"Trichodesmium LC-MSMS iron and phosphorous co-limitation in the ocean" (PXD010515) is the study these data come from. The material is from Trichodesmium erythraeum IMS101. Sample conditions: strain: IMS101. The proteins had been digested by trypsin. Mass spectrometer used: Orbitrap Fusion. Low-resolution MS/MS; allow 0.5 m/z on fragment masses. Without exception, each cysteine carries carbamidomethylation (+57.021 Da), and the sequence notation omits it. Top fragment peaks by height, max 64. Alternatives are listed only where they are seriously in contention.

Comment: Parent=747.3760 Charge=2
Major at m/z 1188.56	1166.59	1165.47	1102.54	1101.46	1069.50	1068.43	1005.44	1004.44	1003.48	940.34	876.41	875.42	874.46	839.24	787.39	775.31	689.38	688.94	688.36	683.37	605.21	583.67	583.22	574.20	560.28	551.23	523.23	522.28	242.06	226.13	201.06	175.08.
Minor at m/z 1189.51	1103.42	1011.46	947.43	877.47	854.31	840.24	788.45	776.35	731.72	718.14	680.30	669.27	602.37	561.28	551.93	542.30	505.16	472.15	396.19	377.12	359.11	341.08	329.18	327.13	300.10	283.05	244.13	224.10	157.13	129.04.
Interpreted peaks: y(1)+ (175.08), y(4)+ (522.28), y(5)+ (669.27), y(7)+ (839.24), y(8)+ (940.34), y(9)+ (1011.46), y(10)+ (1068.43), y(11)+ (1165.47), y(11)++ (583.22), y(13)++ (683.37), b(2)+ (129.04), b(3)+ (242.06), b(4)+ (329.18), y(4)-NH3+ (505.16), b(3)-H2O+ (224.10), y(11)+ isotope (1166.59)
Candidate sequences:
#1 GAISPGATGIM[+15.9949]PSYR, confident
Modified residues: oxidation on M11; Molecular formula: C64H104N18O21S; Precursor mass error: +2.0 ppm; Bond coverage: 10 of 14; Observed mass: 1492.737 Da; Order not fixed by the main ion series: G1-A2, G9-I10, P12-Y14